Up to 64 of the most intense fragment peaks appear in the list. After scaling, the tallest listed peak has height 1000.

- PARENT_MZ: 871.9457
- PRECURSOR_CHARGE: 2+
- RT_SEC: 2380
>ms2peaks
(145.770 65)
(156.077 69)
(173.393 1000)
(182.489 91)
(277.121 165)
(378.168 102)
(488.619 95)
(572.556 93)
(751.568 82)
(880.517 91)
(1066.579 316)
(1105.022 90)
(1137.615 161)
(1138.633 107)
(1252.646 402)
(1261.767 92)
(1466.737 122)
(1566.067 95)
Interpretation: FETIDAGEAILYATTK
Confidence: 90%
Alternative assignments: none
Molecular formula: C79H123N17O27; Monoisotopic mass: 1741.8774 Da; Share of listed intensity explained: 38%; Backbone bonds with an ion: 6 of 15; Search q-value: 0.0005; From protein: Ureidoglycolate lyase (FEAC_00460, A0A0D8FY25); Position in protein: 50-65; Protein's organism: Ferrimicrobium acidiphilum; Residues the ladder does not order: F1-E2, G7-E8, A9-K16
Annotated peaks: b2 = 277.121, b3 = 378.168, y8 = 880.517, y10 = 1066.579, y11 = 1137.615, y12 = 1252.646

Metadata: The sample analysed here came from Ferrimicrobium acidiphilum DSM 19497. Sample conditions: run type: fraction series; strain: DSM 19497; material: cells; fraction: basic reverse phase fraction 10. The peptides come from proteins digested with trypsin. Fragmentation by HCD; spectra measured on Orbitrap Fusion.